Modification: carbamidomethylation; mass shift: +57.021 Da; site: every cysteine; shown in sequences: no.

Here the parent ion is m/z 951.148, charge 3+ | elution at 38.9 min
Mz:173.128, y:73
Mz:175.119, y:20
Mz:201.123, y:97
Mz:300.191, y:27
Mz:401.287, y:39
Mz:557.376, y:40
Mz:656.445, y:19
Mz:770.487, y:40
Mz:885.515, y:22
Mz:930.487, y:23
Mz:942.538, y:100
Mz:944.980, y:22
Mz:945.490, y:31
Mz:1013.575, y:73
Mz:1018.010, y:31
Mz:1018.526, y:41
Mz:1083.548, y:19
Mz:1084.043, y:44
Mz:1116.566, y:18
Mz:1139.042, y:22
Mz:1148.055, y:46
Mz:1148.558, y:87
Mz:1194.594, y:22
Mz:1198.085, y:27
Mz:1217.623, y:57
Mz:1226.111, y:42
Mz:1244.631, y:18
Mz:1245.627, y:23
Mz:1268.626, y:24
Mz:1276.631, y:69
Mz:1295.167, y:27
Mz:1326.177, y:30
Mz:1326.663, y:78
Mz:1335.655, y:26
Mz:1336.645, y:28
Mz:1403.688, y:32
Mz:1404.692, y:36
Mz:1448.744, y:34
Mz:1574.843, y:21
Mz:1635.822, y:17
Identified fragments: 175.12 is y(1) +R, 401.29 is y(3) +LL, 557.38 is y(5) +GV, 656.45 is y(6) +V, 770.49 is y(7) +N, 885.52 is y(8) +D, 942.54 is y(9) +G, 1013.58 is y(10) +A, 1217.62 is y(12) +GM[Oxidation], 1403.69 is y(14) +GE, 1018.01 is y(19)(2+), 1083.55 is y(20)(2+) +M, 1226.11 is y(23)(2+) +GVE, 1276.63 is y(24)(2+) +T, 1326.18 is y(25)(2+) +V, 201.12 is b(2) +TV, 300.19 is b(3) +V, 1335.66 is b(12), 1448.74 is b(13) +L, 1244.63 is y(24)-64(2+), 1139.04 is b(22)-18(2+), 173.13 is a(2), 1084.04 is y(20)(2+) iso1, 1404.69 is y(14) iso1
Candidate: TVVTGVEMFNKELGEGM[Oxidation]AGDNVGVLLR 0.99

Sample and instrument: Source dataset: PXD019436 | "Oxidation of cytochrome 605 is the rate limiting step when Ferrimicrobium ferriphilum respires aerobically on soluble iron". Source organism: Ferrimicrobium acidiphilum DSM 19497. The peptides result from digestion with trypsin. Acquisition details: instrument Orbitrap Fusion, fragmentation HCD.